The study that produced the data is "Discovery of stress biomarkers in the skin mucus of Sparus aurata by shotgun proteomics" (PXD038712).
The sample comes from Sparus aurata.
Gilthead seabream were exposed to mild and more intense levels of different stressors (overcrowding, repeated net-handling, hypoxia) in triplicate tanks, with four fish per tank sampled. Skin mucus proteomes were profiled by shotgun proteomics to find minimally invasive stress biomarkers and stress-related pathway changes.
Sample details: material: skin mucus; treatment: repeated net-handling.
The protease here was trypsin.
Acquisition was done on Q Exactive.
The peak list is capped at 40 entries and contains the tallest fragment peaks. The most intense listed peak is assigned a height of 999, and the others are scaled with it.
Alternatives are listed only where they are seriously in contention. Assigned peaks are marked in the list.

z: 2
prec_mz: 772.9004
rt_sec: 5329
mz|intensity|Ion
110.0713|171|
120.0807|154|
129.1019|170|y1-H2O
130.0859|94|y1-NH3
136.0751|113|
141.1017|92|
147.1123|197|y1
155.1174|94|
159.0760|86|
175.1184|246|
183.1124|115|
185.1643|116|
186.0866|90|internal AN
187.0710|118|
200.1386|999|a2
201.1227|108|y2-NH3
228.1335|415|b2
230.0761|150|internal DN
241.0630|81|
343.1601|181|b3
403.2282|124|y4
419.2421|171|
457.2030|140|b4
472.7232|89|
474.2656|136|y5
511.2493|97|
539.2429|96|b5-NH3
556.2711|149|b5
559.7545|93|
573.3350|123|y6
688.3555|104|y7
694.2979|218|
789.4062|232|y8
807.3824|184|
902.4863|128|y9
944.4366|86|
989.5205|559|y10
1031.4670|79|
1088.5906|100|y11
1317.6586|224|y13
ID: NIDNVSLTDVANAAK (0.99)
Chemical formula: C64H109N19O25
Precursor mass error: +1.3 ppm
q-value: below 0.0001
Source protein: Ubiquinol-cytochrome c reductase core protein 2b (UQCRC2, A0A671TVW8)
Location: 421-435
Species: Sparus aurata
Residues whose order the peaks leave open: N1-I2, N12-A14